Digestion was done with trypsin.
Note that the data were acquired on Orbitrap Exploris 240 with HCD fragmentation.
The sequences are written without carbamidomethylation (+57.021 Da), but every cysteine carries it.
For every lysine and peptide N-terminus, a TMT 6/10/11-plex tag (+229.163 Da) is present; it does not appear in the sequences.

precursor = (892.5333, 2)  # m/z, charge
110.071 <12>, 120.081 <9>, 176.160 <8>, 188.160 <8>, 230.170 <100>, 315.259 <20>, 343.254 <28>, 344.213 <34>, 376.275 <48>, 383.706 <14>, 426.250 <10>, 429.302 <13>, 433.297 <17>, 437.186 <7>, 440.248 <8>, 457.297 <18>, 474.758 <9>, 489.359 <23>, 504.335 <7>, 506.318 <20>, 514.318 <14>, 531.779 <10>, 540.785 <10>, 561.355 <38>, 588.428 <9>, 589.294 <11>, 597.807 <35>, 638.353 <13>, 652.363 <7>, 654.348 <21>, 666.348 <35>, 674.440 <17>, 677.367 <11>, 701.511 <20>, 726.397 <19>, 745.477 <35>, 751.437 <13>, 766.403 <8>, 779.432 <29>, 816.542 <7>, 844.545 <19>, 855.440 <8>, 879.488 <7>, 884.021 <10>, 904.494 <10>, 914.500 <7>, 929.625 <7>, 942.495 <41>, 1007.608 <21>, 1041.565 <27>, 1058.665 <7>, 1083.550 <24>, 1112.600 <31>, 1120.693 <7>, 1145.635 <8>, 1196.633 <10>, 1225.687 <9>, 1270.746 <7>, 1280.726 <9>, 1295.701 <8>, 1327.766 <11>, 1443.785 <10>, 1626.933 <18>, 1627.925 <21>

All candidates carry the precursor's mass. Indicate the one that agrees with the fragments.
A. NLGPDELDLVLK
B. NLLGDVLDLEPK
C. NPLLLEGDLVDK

Candidate A. Matched b and y fragment ions: 17 for A, 4 for B and 2 for C.

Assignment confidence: 99%
Peak assignments:
230.170: whole tag
376.275: y1
344.213: b1
1083.550: b8
489.359: y2
701.511: y4
726.397: b5
457.297: b2
514.318: b3
429.302: a2
1327.766: y10
884.021: p-17(2+)
1196.633: b9
588.428: y3
855.440: b6
1295.701: b10
1058.665: y7
1270.746: y9
929.625: y6
816.542: y5
Further peaks fit a co-eluting peptide: LYCIYVAIGQK (2+, m/z 893.52): y2 504.335, b2 506.318, y3 561.355, b3 666.348, y4 674.440, y5 745.477, b4 779.432, y6 844.545, b5 942.495, y7 1007.608, b6 1041.565, b7 1112.600, y8 1120.693, b8 1225.687, y9 1280.726, y10 1443.785